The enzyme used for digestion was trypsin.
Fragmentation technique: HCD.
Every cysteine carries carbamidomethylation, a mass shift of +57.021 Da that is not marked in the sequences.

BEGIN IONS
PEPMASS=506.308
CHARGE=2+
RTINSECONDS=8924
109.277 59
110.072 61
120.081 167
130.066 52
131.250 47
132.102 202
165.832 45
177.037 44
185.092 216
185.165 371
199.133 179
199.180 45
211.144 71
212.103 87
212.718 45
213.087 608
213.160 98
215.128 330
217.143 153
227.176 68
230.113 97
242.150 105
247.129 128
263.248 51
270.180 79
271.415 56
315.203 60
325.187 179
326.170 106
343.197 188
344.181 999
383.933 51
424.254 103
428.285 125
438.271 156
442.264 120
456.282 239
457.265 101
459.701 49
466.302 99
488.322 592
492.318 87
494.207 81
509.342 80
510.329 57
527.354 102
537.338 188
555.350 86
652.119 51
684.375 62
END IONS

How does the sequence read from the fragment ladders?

With a charge of 2+, the precursor at m/z 506.308 amounts to 1010.601 Da as a neutral molecule.

y series, C-terminal residue first, counted from water plus a proton (19.018):
y1 132.102: +113.084 = L/I
y2 247.129: +115.027 = D
y3 344.181: +97.052 = P
y4 457.265: +113.084 = L/I
Last y ion to MH+: 554.34 = a stretch that the mass alone does not identify

Start at 1.007 (a proton) and follow the b series from the N-terminus:
b2 213.160: +212.153 = a gap that could be L/I + V
b3 270.180: +57.020 = G
b5 442.264: +172.084 = a gap that could be A + T
b6 555.350: +113.086 = L/I

Result: [212.153]G[172.084]LLPDL, incomplete where a mass is shown. Any L could be I.

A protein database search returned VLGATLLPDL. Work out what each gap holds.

Gap 212.153 -> VL (212.152)
Gap 172.084 -> AT (172.085)
The whole peptide comes to 1010.601 Da, against 1010.601 measured.

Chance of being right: 0.99
Peak annotations: 132.102 y1; 247.129 y2; 344.181 y3; 457.265 y4; 213.160 b2; 270.180 b3; 442.264 b5; 555.350 b6; 326.170 y3-H2O; 424.254 b5-H2O; 537.338 b6-H2O; 185.165 a2; 527.354 a6; 212.103 internal GAT-H2O; 230.113 internal GAT; 242.150 internal LGA; 343.197 internal LGAT